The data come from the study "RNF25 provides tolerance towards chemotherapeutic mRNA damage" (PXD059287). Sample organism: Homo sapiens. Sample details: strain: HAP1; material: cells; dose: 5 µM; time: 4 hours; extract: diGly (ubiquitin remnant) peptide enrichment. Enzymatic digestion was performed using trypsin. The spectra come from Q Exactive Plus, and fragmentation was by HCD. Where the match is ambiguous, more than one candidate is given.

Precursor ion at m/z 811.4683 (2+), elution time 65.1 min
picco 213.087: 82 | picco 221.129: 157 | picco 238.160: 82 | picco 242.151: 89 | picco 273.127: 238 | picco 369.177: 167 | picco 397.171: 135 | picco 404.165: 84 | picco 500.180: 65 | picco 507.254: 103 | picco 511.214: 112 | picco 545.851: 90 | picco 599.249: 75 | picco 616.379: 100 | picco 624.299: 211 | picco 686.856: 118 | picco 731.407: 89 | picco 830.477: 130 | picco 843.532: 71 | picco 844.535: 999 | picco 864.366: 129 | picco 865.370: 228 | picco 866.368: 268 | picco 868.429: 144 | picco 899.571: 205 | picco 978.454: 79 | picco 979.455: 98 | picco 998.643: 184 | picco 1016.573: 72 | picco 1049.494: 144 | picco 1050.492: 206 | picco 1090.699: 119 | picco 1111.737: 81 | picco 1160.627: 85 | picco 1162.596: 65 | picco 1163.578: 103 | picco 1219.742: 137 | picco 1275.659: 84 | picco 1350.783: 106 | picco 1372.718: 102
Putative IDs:
1. [-17.0265]-QADVNLVNAKLLVK[+114.0429] [0.55]
2. [-17.0265]-QADVNLVNAK[+114.0429]LLVK [0.30]
These differ only in where the modification sits.
Source protein: D-3-phosphoglycerate dehydrogenase (PHGDH, O43175)
Residues: 385-398
Taxon: Homo sapiens
Observed mass: 1620.922 Da
Peak labels (top candidate): a4 369.177, b4 397.171, b5 511.214, b6 624.299, y7 899.571, y8 998.643, y9 1111.737